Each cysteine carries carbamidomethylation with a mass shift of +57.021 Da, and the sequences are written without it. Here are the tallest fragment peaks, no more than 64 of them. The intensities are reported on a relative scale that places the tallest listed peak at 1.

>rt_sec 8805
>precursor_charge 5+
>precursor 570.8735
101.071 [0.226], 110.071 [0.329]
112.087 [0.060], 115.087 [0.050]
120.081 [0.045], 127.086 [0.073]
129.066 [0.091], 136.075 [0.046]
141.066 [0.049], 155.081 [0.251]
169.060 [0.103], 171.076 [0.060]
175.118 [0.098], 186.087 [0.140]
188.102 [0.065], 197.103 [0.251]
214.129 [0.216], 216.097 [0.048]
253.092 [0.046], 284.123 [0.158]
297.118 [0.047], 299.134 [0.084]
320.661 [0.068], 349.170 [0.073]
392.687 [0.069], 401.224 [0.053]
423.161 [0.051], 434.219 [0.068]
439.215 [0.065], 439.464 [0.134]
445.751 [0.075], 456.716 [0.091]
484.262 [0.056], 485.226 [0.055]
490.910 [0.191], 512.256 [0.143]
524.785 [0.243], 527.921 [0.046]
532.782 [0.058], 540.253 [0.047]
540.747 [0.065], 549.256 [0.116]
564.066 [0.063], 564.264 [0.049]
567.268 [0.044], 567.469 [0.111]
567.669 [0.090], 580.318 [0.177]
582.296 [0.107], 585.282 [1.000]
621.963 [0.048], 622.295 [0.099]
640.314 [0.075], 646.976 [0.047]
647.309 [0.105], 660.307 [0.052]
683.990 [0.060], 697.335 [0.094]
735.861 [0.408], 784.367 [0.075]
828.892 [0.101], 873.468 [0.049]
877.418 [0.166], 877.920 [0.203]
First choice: GRP(ox)GQQGSQGQPGEP(ox)GHDGTPGRPGPPGR (0.70)
Measured neutral mass: 2849.331 Da
Fragment matches: immonium Q 101.071 | immonium H 110.071 | immonium R-NH3 112.087 | internal-PG-CO 127.086 | internal-PG 155.081 | internal-P(ox)G 171.076 | y1 175.118 | internal-GQ 186.087 | internal-SQ-CO 188.102 | b2-NH3 197.103 | b2 214.129 | internal-SQ 216.097 | internal-HD 253.092 | internal-PGE 284.123 | internal-P(ox)GQ 299.134 | b6^2 320.661 | b7^2 349.170 | b8^2 392.687 | internal-P(ox)GHD 423.161 | y13^3 434.219 | y9^2 445.751 | b9^2 456.716 | a5 484.262 | b10^2 485.226 | y15^3 490.910 | b5 512.256 | y11^2 524.785 | b11-H2O^2 540.253 | b11-NH3^2 540.747 | b11^2 549.256 | prec-H2O^5 567.268 | prec-NH3^5 567.469 | prec-NH3^5 13C 567.669 | y6 580.318 | y12^2 582.296 | y18^3 585.282 | b6 640.314 | y20^3 646.976 | y20^3 13C 647.309 | b7 697.335 | y15^2 735.861 | b8 784.367 | y17^2 828.892 | y9-NH3 873.468 | y18^2 877.418 | y18^2 13C 877.920

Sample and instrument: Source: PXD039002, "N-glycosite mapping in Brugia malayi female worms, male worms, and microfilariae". In terms of species, the sample is from Brugia malayi. Experimental condition: material: whole worms; time: adult male; treatment: PNGase F deglycosylation in 18O water; extract: total tryptic peptides (no enrichment). Digestion protease: trypsin. Spectra were acquired on Q Exactive.